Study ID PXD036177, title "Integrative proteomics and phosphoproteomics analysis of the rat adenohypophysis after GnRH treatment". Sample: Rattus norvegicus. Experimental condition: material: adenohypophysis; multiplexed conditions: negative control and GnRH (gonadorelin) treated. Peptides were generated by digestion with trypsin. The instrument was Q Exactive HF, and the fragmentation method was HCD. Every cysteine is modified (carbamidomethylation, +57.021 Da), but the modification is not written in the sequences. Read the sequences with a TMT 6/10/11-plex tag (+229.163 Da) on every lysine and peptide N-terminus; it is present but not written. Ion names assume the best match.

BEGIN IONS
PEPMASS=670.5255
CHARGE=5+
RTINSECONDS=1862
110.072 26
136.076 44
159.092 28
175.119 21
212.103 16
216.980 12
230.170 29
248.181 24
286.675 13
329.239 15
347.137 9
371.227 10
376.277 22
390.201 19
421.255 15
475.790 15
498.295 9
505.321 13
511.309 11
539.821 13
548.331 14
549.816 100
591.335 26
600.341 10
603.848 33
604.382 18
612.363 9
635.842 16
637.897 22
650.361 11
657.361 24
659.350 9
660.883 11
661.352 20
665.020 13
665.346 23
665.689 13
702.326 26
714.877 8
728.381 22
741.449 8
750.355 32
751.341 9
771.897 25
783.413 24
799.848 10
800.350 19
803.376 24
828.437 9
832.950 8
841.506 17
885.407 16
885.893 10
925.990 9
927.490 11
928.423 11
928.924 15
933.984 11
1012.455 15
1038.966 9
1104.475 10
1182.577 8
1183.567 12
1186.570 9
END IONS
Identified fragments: 549.816 is y8^2, 136.076 is imm(Y), 230.170 is tag ion, 159.092 is imm(W), 702.326 is b4, 771.897 is y13^2, 803.376 is b5, 728.381 is y12^2, 175.119 is y1, 635.842 is y10^2, 933.984 is y16^2, 1104.475 is b7, 828.437 is y14^2
Candidate peptides:
1. NDQDTWDYTNPNLSGQGDPGSNPNKR: 90%
Mods: only the fixed ones
Calculated mass: 3347.5809 Da
Mass error: +3.1 ppm
Explained intensity: 32%
Backbone bonds with an ion: 10 of 25
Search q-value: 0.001
Order taken from the database: N1-D4, W6-D7, Y8-N10, P11-N12, G15-Q16, G17-D18, P19-K25